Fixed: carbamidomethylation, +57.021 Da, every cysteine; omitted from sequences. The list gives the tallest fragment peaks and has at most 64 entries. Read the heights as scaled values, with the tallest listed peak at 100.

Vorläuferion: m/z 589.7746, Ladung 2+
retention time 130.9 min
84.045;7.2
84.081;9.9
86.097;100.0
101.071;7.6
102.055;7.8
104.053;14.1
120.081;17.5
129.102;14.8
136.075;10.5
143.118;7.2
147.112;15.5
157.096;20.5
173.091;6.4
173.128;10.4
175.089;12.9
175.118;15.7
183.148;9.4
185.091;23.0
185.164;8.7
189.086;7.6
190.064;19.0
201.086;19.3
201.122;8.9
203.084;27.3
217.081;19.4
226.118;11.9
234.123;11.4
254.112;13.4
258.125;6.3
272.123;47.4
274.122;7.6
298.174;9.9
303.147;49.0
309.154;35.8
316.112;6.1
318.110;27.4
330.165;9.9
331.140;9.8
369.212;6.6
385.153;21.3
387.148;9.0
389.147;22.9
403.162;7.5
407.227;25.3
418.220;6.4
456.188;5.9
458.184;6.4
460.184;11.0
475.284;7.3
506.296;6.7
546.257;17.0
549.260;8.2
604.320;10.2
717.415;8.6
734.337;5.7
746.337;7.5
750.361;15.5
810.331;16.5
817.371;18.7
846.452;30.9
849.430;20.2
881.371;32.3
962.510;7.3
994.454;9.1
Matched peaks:
ion	m/z
y1	175.118
y3	418.220
y4	549.260
y6	810.331
y7	881.371
y8	994.454
y9^2	546.257
b2	185.091
b3	298.174
b4	369.212
y6-CH4SO	746.337
y7-CH4SO	817.371
a2	157.096
imm. L/I	86.097
imm. M	104.053
Interpretation: SPIANM[+15.9949]MGWR (95%); or SPIANMM[+15.9949]GWR (5%)
Too few site-determining ions to place the modification firmly.
Molecular formula: C50H79N15O14S2; Monoisotopic mass: 1177.5372 Da; Mass error: -2.2 ppm; Bond coverage: 7 of 9; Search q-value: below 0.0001; Observed mass: 1177.535 Da

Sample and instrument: Sample details: organism: Synechococcus; treatment: cyanophage infection. Proteins were digested with trypsin. The spectra come from Q Exactive, and fragmentation was by HCD.